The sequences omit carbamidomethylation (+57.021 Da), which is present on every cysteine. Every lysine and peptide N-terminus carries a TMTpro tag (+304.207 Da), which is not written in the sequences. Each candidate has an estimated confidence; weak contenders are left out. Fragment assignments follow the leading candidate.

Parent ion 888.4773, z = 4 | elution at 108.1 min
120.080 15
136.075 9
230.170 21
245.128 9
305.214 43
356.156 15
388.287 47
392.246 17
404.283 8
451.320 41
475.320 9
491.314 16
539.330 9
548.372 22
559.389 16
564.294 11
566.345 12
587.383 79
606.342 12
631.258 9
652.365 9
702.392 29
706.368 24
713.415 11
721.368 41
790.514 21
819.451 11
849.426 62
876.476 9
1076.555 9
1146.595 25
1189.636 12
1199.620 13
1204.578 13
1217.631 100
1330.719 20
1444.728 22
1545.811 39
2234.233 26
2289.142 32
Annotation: imm F 120.080 | imm Y 136.075 | internal PF 245.128 | tag ion 305.214 | internal PSGN 356.156 | b(1) 392.246 | y(1) 451.320 | b(2) 491.314 | y(2) 566.345 | b(3) 606.342 | y(3) 713.415 | b(4) 721.368 | internal PFLK 790.514 | b(5) 849.426 | y(4) 876.476 | b(9) 1204.578 | b(17)++ 1217.631 | y(9) 1444.728 | y(13) 2234.233
Peptide: SVN[Deamidated]DQPSGNLPFLKPDDIQYFDK
Certainty: firm, 99%
Precursor error: -0.3 ppm
Matched intensity: 52%
Bond coverage: 13 of 22
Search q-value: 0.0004
Species: Mus musculus
Precursor neutral mass: 3549.880 Da

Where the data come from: Species sampled: Mus musculus. Sample conditions: material: chondrocytes; extract: total protein (unenriched); fraction: 04. Proteins were digested with trypsin. Instrument = Orbitrap Fusion Lumos.